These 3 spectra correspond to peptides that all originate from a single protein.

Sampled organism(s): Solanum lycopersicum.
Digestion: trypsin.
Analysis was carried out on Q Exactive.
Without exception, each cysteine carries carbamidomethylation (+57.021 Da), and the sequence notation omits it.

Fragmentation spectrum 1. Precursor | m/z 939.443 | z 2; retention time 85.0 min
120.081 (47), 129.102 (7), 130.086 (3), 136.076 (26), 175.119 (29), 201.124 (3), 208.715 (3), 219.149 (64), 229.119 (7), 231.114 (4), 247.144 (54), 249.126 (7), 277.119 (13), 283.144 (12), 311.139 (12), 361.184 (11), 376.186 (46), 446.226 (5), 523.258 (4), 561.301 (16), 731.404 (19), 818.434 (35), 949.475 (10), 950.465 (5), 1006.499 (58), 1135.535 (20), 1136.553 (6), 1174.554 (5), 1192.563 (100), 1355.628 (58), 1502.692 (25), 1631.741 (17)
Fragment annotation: 120.08 is imm(F) | 136.08 is imm(Y) | 175.12 is y(1) | 201.12 is int(LS) | 219.15 is a(2) | 229.12 is int(VE) | 247.14 is b(2) | 249.13 is int(EF-CO) | 277.12 is int(EF) | 283.14 is int(FY-CO) | 311.14 is int(FY) | 361.18 is y(3) | 376.19 is b(3) | 523.26 is b(4) | 561.30 is y(5) | 731.40 is y(7) | 818.43 is y(8) | 949.48 is y(9) | 1006.50 is y(10) | 1135.54 is y(11) | 1174.55 is y(12)-H2O | 1192.56 is y(12) | 1355.63 is y(13) | 1502.69 is y(14) | 1631.74 is y(15)
Call: FVEFYGEGMSGLSLADR 0.99

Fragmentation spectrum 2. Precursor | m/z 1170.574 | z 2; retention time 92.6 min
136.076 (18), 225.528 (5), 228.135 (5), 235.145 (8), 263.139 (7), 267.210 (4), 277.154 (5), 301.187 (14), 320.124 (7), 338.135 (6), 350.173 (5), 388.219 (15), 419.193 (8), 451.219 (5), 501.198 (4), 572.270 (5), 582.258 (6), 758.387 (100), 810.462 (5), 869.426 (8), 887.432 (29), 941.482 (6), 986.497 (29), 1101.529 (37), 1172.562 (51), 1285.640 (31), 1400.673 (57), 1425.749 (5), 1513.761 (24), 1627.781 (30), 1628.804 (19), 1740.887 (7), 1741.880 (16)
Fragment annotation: 136.08 is imm(Y) | 228.14 is int(LN) | 235.15 is a(2) | 263.14 is b(2) | 277.15 is int(YL) | 301.19 is y(3) | 320.12 is int(YSS-H2O) | 338.14 is int(YSS) | 350.17 is b(3) | 388.22 is y(4) | 419.19 is b(4)-H2O | 451.22 is int(SSYL) | 501.20 is int(YSSY) | 582.26 is b(5)-H2O | 758.39 is y(7) | 869.43 is y(8)-H2O | 887.43 is y(8) | 986.50 is y(9) | 1101.53 is y(10) | 1172.56 is y(11) | 1285.64 is y(12) | 1400.67 is y(13) | 1513.76 is y(14) | 1740.89 is y(16)
Call: VYSSYLNLDLADVEPCLSGPK 0.99

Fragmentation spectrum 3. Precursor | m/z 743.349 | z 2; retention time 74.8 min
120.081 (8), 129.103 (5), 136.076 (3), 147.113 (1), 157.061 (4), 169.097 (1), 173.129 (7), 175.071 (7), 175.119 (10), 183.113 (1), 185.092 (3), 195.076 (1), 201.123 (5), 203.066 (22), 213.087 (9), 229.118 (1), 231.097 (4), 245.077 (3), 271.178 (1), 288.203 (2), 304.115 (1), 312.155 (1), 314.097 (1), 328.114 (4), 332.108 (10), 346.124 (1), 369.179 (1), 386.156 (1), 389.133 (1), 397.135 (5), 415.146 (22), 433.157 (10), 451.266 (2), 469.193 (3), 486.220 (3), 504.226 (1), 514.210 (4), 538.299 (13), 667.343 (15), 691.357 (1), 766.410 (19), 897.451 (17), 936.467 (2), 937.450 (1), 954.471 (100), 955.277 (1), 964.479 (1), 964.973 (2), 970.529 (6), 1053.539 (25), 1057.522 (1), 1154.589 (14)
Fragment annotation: 136.08 is imm(Y) | 173.13 is int(TV-CO) | 175.07 is a(2) | 175.12 is y(1) | 183.11 is int(TV-H2O) | 201.12 is int(TV) | 203.07 is b(2) | 213.09 is int(ET-H2O) | 229.12 is int(VE) | 231.10 is int(ET) | 245.08 is int(DE) | 271.18 is y(2)-NH3 | 288.20 is y(2) | 304.12 is a(3) | 314.10 is b(3)-H2O | 328.11 is int(DET-H2O) | 332.11 is b(3) | 346.12 is int(DET) | 415.15 is b(4)-H2O | 433.16 is b(4) | 451.27 is y(3) | 514.21 is b(5)-H2O | 538.30 is y(4) | 667.34 is y(5) | 766.41 is y(6) | 897.45 is y(7) | 936.47 is y(8)-H2O | 937.45 is y(8)-NH3 | 954.47 is y(8) | 1053.54 is y(9) | 1154.59 is y(10)
Call: SDETVGMVESYLR 0.99

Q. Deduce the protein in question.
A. Aconitate hydratase (LOC101254008, A0A3Q7HBK4).

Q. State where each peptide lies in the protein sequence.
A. FVEFYGEGMSGLSLADR (378-394), SDETVGMVESYLR (427-439), VYSSYLNLDLADVEPCLSGPK (455-475).

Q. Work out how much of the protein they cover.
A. Sequence coverage is 5% (51 of 995 residues).